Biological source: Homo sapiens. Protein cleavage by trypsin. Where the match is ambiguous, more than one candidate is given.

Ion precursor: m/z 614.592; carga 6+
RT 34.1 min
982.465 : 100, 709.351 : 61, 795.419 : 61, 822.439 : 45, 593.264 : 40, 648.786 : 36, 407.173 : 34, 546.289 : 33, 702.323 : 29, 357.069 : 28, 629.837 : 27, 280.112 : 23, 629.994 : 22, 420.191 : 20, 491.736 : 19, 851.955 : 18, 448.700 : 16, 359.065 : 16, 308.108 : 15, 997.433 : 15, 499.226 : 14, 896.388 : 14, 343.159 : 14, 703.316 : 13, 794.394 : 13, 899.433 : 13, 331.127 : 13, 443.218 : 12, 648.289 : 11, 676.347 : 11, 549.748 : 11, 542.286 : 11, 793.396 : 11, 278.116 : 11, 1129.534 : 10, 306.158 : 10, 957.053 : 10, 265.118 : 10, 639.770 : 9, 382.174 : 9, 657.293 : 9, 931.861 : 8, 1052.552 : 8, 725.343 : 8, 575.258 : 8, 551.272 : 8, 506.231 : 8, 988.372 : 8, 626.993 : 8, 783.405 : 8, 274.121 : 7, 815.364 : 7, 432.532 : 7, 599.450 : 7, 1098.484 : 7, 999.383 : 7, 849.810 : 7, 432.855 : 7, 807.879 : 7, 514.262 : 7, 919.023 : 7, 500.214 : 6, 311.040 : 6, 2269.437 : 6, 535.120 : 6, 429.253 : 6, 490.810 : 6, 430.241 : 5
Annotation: 593.264 is y10²⁺, 648.786 is y11-NH3²⁺, 702.323 is y5, 420.191 is y6²⁺, 448.700 is y7²⁺, 997.433 is y8, 499.226 is y8²⁺, 896.388 is y7, 343.159 is b3, 443.218 is y3, 648.289 is y11-H2O²⁺, 549.748 is y9²⁺, 542.286 is y4, 306.158 is y2, 657.293 is y11²⁺, 506.231 is b4, 1098.484 is y9
Possible sequences: {"DLNYC[Carbamidomethyl]FSGM[Oxidation]SDHRYGDGGSSFQSTTGHC[Carbamidomethyl]VHMR": "90%"}
PTMs: carbamidomethylation on C5, oxidation on M9 and carbamidomethylation on C28 | Chemical formula: C151H220N48O53S4 | Share of listed intensity explained: 25% | Bond coverage: 12 of 31 | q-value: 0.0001 | From protein: Heterogeneous nuclear ribonucleoprotein H2 (HNRNPH2, P55795) | Location: 263-294 | Organism: Homo sapiens | Residues whose order the peaks leave open: D1-N3, C5-F21, M31-R32